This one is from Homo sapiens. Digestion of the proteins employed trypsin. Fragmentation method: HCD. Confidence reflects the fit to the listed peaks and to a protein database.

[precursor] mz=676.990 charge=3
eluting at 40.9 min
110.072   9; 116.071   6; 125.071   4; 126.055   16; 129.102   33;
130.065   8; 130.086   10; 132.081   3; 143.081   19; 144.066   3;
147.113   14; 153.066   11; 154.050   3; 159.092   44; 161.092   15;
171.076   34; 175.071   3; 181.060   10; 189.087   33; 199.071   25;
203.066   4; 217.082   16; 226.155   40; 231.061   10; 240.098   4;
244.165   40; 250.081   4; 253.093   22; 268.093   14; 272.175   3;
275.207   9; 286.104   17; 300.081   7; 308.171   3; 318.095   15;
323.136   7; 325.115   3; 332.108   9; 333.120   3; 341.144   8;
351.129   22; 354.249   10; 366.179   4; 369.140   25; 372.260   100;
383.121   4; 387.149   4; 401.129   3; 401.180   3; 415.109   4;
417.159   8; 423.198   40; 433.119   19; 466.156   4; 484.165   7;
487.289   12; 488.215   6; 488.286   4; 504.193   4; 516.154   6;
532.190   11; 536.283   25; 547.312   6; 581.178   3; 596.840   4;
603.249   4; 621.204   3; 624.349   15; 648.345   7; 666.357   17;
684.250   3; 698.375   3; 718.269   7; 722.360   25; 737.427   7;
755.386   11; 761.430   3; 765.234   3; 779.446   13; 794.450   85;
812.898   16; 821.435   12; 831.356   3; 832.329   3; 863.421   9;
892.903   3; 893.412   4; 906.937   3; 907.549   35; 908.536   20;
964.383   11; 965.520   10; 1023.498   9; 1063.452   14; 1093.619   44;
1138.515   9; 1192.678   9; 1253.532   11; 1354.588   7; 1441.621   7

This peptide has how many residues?
18 residues in total.

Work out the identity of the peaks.
y1 +K at 147.113, y2 +K at 275.207, y3 +P at 372.260, y4 +D at 487.289, y5 +H at 624.349, y6 +L at 737.427, y7 +G at 794.450, y8 +I at 907.549, y9 +W at 1093.619, y9^2 at 547.312, y10 +V at 1192.678, y10^2 at 596.840, y13^2 +DSN(deam) at 755.386, y14^2 +D at 812.898, y15^2 +T at 863.421, y16^2 +S at 906.937, b2 +ES at 217.082, y1-H2O at 129.102, y1-NH3 at 130.086, y3-H2O at 354.249, b2-H2O at 199.071, b3-H2O at 286.104, b4-H2O at 387.149, a2 at 189.087, internal SS at 175.071, internal DS at 203.066, internal PK at 226.155, internal DD at 231.061, internal HD at 253.093, internal DDS-H2O at 300.081, internal GLH at 308.171, internal DDS at 318.095, internal TDD at 332.108, internal LHD at 366.179, internal N(deam)VW at 401.180, internal DSN(deam)V at 417.159, internal GLHD at 423.198, internal DDSN(deam) at 433.119, internal SN(deam)VW at 488.215, imm(H) at 110.072, imm(W) at 159.092

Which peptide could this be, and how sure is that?
ESSTDDSN(deam)VWIGLHDPKK
Estimated probability: 99%
Alternative assignments: none

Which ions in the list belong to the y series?
y1, y2, y3, y4, y5, y6, y7, y8, y9, y10, y13, y14, y15 and y16.

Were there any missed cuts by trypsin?
Missed cleavage count: 1; located after K17.

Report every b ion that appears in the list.
b2.

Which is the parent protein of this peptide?
Lithostathine-1-beta (REG1B, P48304), residues 90 to 107.